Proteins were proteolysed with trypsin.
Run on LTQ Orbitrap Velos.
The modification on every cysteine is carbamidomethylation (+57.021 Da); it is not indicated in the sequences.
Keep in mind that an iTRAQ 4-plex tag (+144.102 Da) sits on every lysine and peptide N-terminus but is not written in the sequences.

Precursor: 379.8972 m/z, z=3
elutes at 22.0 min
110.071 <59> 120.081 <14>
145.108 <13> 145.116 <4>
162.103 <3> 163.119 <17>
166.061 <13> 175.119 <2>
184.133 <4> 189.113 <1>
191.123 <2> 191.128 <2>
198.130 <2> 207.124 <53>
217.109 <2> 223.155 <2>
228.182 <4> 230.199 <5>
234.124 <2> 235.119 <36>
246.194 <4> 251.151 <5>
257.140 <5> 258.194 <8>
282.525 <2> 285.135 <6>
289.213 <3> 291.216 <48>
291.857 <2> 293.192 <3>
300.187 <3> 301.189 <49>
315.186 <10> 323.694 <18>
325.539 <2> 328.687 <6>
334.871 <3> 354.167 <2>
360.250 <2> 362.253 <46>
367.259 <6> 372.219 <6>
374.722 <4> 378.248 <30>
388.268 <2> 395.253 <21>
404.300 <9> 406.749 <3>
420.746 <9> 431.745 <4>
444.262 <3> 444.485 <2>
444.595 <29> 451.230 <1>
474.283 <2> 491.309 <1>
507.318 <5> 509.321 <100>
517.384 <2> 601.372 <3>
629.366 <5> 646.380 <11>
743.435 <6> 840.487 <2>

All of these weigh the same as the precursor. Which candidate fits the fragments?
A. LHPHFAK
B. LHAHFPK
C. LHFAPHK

LHPHFAK, labeled A.

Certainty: 99%
Labelled peaks: [(110.07, "H immonium"), (120.08, "F immonium"), (198.13, "b2++"), (207.12, "internal HP-CO"), (230.20, "a1+"), (235.12, "internal HP"), (257.14, "internal HF-CO"), (258.19, "b1+"), (285.14, "internal HF"), (291.22, "y1+"), (315.19, "b4++"), (323.69, "y4++"), (362.25, "y2+"), (367.26, "a2+"), (372.22, "y5++"), (395.25, "b2+"), (491.31, "y3-H2O+"), (509.32, "y3+"), (601.37, "a4+"), (629.37, "b4+"), (646.38, "y4+"), (743.44, "y5+")]